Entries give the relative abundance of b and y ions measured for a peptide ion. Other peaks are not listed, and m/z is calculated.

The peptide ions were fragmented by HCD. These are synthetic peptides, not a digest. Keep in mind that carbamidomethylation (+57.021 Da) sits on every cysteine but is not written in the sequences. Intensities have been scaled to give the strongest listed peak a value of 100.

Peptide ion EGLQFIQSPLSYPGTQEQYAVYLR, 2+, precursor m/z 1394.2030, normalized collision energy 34
175.119	14	y1
187.071	7	b2
288.203	12	y2
300.155	12	b3
428.214	13	b4
451.266	15	y3
550.335	9	y4
575.282	21	b5
621.372	9	y5
688.366	10	b6
912.494	7	y7
1169.595	12	y9
1424.717	100	y12
1587.780	17	y13
1674.812	18	y14
1884.949	32	y16
1971.981	10	y17

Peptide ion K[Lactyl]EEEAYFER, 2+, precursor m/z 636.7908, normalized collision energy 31
175.119	87	y1
304.162	32	y2
330.166	42	b2
451.230	20	y3
459.209	36	b3
472.211	2	y7²⁺
485.214	1	b7²⁺
536.733	3	y8²⁺
588.251	4	b4
614.293	33	y4
659.288	6	b5
685.330	33	y5
814.373	59	y6
943.416	100	y7
969.420	3	b7
1072.458	32	y8

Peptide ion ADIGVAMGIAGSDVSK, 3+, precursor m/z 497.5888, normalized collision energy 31
147.113	16	y1
167.110	1	y3²⁺
187.071	11	b2
234.145	16	y2
268.140	1	y5²⁺
300.155	2	b3
332.169	1	y7²⁺
333.213	6	y3
357.177	5	b4
448.240	1	y4
456.245	6	b5
527.282	6	b6
535.272	11	y5
592.294	42	y6
652.848	1	y14²⁺
663.331	50	y7
715.344	100	b8
776.415	5	y8
828.428	2	b9
833.436	17	y9
956.487	1	b11
964.477	3	y10
1035.514	2	y11
1043.519	1	b12

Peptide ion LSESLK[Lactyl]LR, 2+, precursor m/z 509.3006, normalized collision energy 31
175.119	30	y1
201.123	44	b2
288.203	27	y2
301.205	3	y4²⁺
330.166	4	b3
344.721	2	y5²⁺
417.198	5	b4
422.245	1	b7²⁺
488.319	43	y3
530.282	1	b5
601.403	19	y4
688.435	60	y5
817.478	79	y6
904.510	100	y7

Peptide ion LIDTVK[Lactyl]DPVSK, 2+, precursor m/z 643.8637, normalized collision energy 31
147.113	24	y1
227.175	39	b2
234.145	20	y2
273.150	1	y5²⁺
342.202	20	b3
373.208	5	y6²⁺
422.742	1	y7²⁺
429.234	6	b7²⁺
430.266	71	y4
443.250	12	b4
473.266	2	y8²⁺
527.295	2	b9²⁺
530.780	1	y9²⁺
542.318	2	b5
545.293	24	y5
587.322	1	y10²⁺
745.409	58	y6
844.477	17	y7
857.461	2	b7
945.525	23	y8
1060.552	100	y9
1173.636	7	y10

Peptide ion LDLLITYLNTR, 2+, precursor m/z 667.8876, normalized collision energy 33
175.119	9	y1
229.118	31	b2
276.167	2	y2
342.202	68	b3
390.210	7	y3
455.286	14	b4
503.294	10	y4
666.357	25	y5
767.405	100	y6
880.489	88	y7
993.573	32	y8
1106.657	7	y9
1221.684	6	y10